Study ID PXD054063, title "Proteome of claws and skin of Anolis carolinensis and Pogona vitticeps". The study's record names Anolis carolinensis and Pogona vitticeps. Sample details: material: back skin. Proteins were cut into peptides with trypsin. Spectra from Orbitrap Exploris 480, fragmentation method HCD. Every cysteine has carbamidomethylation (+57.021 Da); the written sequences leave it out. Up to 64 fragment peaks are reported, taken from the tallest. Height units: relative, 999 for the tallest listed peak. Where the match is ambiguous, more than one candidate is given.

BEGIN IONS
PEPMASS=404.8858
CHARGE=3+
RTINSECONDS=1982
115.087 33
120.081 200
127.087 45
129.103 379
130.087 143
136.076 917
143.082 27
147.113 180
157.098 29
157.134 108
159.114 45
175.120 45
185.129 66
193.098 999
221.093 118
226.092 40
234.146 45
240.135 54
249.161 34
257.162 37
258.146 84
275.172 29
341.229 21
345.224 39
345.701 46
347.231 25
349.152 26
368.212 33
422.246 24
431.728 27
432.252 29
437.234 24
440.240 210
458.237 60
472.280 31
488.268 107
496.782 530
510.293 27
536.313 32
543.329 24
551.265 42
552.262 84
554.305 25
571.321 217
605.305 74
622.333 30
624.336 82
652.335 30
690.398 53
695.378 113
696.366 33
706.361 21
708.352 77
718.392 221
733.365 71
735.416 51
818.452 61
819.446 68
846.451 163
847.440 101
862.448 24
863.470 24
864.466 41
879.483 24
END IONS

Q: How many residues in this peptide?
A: 10 residues long.

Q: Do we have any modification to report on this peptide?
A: No modifications to list.

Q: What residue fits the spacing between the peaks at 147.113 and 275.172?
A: Delta = 128.059; match: glutamine (Q) (residue mass 128.059).

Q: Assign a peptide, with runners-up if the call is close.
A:
- GYLARTEFQK (0.99)

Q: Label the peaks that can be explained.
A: 120.081: imm. F | 129.103: y1-18 | 130.087: y1-17 | 136.076: imm. Y | 147.113: y1 | 157.134: int LA-28 | 185.129: int LA | 193.098: a2 | 221.093: b2 | 257.162: y2-18 | 258.146: y2-17 | 275.172: y2 | 341.229: int LAR | 422.246: y3 | 431.728: y7-17^2 | 440.240: y7^2 | 458.237: int ARTE | 488.268: y8-17^2 | 496.782: y8^2 | 652.335: y5 | 862.448: y7-17